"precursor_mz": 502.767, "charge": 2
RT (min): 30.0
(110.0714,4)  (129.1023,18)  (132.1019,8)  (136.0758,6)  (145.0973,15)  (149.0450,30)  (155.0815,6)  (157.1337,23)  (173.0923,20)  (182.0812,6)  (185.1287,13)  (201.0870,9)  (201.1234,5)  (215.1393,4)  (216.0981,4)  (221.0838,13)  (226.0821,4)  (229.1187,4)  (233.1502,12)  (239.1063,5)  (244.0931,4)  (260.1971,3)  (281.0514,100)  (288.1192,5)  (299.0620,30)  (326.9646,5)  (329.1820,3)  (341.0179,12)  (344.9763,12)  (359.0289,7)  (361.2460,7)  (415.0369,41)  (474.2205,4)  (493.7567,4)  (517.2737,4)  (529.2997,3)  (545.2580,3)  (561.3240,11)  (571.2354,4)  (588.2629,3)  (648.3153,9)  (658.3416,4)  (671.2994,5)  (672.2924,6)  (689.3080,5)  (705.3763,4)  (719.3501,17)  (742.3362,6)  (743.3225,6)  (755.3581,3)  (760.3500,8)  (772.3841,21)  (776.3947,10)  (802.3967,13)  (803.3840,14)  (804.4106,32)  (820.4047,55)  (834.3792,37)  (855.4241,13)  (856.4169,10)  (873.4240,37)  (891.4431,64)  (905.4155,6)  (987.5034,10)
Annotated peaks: 132.1019 y1 +L, 233.1502 y2 +T, 705.3763 y6, 820.4047 y7 +D, 891.4431 y8 +A, 185.1287 b2 +IA, 529.2997 b5 +DKT, 658.3416 b6 +E, 772.3841 b7 +N, 873.4240 b8 +T, 215.1393 y2-H2O, 329.1820 y3-H2O, 802.3967 y7-H2O, 803.3840 y7-NH3, 755.3581 b7-NH3, 855.4241 b8-H2O, 157.1337 a2, 493.7567 parent-H2O++, 474.2205 DKTE internal
Best hit: IADKTENTL (very strong, 99%)
Modifications: none
Taxon: Homo sapiens
Measured neutral mass: 1003.519 Da
Order not fixed by the main ion series: K4-T5

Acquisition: The sample was taken from Homo sapiens. No protease digestion was performed before the peptides were measured. Acquisition was done on Orbitrap Ascend.